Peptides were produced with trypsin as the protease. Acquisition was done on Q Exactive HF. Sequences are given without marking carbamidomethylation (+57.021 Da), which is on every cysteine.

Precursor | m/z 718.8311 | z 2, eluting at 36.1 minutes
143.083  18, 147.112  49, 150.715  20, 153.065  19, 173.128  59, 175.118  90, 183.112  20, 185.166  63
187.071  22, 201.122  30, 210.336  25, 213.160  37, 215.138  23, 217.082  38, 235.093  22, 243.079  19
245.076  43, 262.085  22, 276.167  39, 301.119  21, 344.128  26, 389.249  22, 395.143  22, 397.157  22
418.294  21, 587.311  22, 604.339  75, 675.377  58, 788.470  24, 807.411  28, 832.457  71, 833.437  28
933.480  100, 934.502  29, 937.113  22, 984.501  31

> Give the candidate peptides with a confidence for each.
(-17.03)-QMTCTDINTLTR [99%]

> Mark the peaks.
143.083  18 [unassigned], 147.112  49 [unassigned], 150.715  20 [unassigned], 153.065  19 [unassigned], 173.128  59 [unassigned], 175.118  90 [y1], 183.112  20 [unassigned], 185.166  63 [unassigned]
187.071  22 [unassigned], 201.122  30 [unassigned], 210.336  25 [unassigned], 213.160  37 [unassigned], 215.138  23 [unassigned], 217.082  38 [unassigned], 235.093  22 [unassigned], 243.079  19 [b2]
245.076  43 [unassigned], 262.085  22 [unassigned], 276.167  39 [y2], 301.119  21 [unassigned], 344.128  26 [b3], 389.249  22 [y3], 395.143  22 [unassigned], 397.157  22 [unassigned]
418.294  21 [unassigned], 587.311  22 [y5-NH3], 604.339  75 [y5], 675.377  58 [unassigned], 788.470  24 [unassigned], 807.411  28 [unassigned], 832.457  71 [y7], 833.437  28 [unassigned]
933.480  100 [unassigned], 934.502  29 [unassigned], 937.113  22 [unassigned], 984.501  31 [unassigned]